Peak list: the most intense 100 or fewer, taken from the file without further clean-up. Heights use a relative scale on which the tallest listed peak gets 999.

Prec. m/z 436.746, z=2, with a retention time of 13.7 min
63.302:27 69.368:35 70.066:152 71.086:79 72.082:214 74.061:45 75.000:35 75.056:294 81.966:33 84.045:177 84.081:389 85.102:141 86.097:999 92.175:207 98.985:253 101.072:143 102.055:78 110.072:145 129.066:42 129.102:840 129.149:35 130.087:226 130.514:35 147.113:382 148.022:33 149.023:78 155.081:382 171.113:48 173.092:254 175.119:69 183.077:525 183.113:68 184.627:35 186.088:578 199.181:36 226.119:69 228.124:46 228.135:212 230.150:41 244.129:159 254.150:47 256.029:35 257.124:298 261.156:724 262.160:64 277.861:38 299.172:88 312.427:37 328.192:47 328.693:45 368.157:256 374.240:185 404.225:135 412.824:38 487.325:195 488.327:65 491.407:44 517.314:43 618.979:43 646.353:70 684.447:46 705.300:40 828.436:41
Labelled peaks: y1 +K at 147.113, y2 +N at 261.156, y3 +I at 374.240, y4 +L at 487.325, y1-H2O at 129.102, y1-NH3 at 130.087, y2-NH3 at 244.129, y6-NH3++ at 328.192, b2-H2O at 183.077, b4-H2O at 368.157, a1 at 102.055, a2 at 173.092, int. AGQ at 257.124, int. GQL at 299.172, immonium E-H2O at 84.045, immonium K-NH3 at 84.081, immonium L/I at 86.097, immonium Q at 101.072, y2 iso1 at 262.160, y4 iso1 at 488.327
Matches:
  EAGQLINK (95%)
PTMs: none
Molecular formula: C37H65N11O13
Matched intensity: 59%
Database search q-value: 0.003
From protein: Phenylalanine--tRNA ligase alpha subunit (pheS, B6EN08)
Location: 55-62
Observed mass: 871.477 Da

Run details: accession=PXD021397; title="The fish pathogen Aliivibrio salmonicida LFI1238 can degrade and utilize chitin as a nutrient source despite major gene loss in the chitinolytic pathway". The sample derives from Aliivibrio salmonicida LFI1238. The sample: strain: LFI1238; medium: minimal medium with 1% beta-chitin as sole carbon source; time: mid-exponential phase. Digest: trypsin. Which instrument and fragmentation? Q Exactive and HCD.